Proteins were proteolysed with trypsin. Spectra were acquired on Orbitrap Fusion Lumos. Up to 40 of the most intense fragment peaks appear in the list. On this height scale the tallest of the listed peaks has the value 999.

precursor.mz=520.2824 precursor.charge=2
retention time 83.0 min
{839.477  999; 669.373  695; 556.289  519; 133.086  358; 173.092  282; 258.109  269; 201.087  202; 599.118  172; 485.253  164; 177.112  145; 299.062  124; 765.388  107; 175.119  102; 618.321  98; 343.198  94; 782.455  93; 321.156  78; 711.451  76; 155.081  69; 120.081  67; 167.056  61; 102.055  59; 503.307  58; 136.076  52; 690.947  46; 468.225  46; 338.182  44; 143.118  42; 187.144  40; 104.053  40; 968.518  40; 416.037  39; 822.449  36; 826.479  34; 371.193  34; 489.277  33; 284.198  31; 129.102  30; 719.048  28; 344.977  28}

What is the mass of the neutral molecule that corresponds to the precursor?
The value is 1038.550 Da, the product of (m/z − 1.00728) and 2.

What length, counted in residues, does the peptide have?
It has 9 residues.

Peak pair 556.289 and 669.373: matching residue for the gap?
The distance between the peaks is 113.084, which fits the residue mass of leucine or isoleucine (L/I), 113.084.

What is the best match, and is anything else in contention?
AEGLLAFYR
Reliability: 99%
Next best: none in contention

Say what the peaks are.
102.055 = immonium E, 120.081 = immonium F, 136.076 = immonium Y, 173.092 = a2, 175.119 = y1, 201.087 = b2, 258.109 = b3, 284.198 = int GLL, 321.156 = y2-NH3, 338.182 = y2, 343.198 = a4, 371.193 = b4, 468.225 = y3-NH3, 485.253 = y3, 556.289 = y4, 669.373 = y5, 782.455 = y6, 822.449 = y7-NH3, 839.477 = y7, 968.518 = y8